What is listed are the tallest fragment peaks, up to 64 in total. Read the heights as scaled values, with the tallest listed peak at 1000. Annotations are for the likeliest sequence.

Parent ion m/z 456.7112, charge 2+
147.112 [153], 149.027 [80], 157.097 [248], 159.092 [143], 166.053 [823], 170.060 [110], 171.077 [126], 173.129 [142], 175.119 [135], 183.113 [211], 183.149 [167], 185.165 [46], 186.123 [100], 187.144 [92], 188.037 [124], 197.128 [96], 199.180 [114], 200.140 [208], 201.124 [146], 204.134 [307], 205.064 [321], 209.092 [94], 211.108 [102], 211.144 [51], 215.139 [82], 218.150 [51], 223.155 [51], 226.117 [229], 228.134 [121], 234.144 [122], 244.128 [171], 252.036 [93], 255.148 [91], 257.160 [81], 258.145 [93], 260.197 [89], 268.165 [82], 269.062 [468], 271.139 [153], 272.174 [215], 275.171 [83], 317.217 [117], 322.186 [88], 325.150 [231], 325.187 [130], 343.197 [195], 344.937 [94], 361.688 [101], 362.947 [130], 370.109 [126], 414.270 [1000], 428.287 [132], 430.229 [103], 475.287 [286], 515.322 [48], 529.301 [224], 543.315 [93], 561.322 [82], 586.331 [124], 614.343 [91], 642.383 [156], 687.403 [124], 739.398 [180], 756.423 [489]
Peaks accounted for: [(166.053, "y1"), (269.062, "y2"), (370.109, "y3"), (244.128, "b2"), (343.197, "b3"), (430.229, "b4"), (543.315, "b5"), (205.064, "y2-64"), (226.117, "b2-18"), (325.187, "b3-18"), (515.322, "a5"), (428.287, "int(KVSL)")]
ID: DKVSLTCM(ox)
Chance of being right: 99%
Alternative assignments: none
PTMs: oxidation on M8 | Calculated mass: 911.4092 Da | Precursor error: -1.5 ppm | Explained intensity: 26% | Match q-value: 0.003 | Precursor neutral mass: 911.408 Da

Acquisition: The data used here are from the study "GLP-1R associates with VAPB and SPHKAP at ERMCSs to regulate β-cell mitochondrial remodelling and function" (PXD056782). The sample derives from Rattus norvegicus. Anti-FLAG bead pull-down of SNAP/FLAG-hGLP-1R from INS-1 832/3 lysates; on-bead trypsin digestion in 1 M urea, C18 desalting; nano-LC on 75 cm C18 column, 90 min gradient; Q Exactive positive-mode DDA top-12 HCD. Sample details: material: beta cell line (insulinoma cells); extract: anti-FLAG co-immunoprecipitate, on-bead tryptic digest. Digestion enzyme: trypsin. MS2 spectra: HCD, acquired on Q Exactive.